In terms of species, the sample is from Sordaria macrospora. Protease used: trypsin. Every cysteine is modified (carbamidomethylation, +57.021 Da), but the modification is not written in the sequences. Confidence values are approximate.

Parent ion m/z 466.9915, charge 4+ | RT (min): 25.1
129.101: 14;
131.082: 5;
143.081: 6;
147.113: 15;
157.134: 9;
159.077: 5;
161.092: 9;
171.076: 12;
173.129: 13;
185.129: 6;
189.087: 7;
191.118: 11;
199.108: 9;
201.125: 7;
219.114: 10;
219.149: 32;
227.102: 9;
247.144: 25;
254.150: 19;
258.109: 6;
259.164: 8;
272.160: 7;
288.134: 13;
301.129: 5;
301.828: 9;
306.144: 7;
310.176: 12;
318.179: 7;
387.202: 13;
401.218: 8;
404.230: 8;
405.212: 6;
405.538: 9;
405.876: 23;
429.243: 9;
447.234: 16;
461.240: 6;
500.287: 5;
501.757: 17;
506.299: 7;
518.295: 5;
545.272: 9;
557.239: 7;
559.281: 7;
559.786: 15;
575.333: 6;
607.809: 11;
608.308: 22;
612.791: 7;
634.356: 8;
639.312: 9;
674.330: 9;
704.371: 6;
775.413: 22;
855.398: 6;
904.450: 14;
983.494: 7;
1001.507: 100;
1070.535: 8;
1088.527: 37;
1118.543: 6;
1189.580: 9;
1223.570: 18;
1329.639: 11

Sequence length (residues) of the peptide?
A total of 17 residues.

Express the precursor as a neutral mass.
1863.937 Da, i.e. (m/z − 1.00728) × 4.

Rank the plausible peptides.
{"VFASLASTSPEAEKHYK": "very high, 99%"}

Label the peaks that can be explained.
mz,ion
129.101,y1-H2O
131.082,int(AS-CO)
147.113,y1
157.134,int(LA-CO)
159.077,int(AS)
161.092,int(ST-CO)
171.076,int(ST-H2O)
173.129,int(SL-CO)
185.129,int(LA)
189.087,int(ST)
191.118,int(FA-CO)
199.108,int(PE-CO)
201.125,int(SL)
219.114,int(FA)
219.149,a2
227.102,int(PE)
247.144,b2
254.150,int(ASL-H2O)
272.160,int(ASL)
288.134,int(FAS-H2O)
301.129,int(HY)
306.144,int(FAS)
310.176,y2
318.179,b3
387.202,b4-H2O
405.212,b4
447.234,y3
500.287,b5-H2O
518.295,b5
575.333,y4
674.330,y12²⁺
704.371,y5
775.413,y6
904.450,y7
983.494,y8-H2O
1001.507,y8
1070.535,y9-H2O
1088.527,y9
1189.580,y10
1329.639,y12-H2O

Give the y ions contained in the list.
y1, y2, y3, y4, y5, y6, y7, y8, y9, y10 and y12.

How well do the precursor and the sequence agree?
That is an error of +0.1 ppm, since the calculated m/z is 466.9914.

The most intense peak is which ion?
That peak, m/z 1001.507, is y8: the last 8 residues (PEAEKHYK), charge 1+.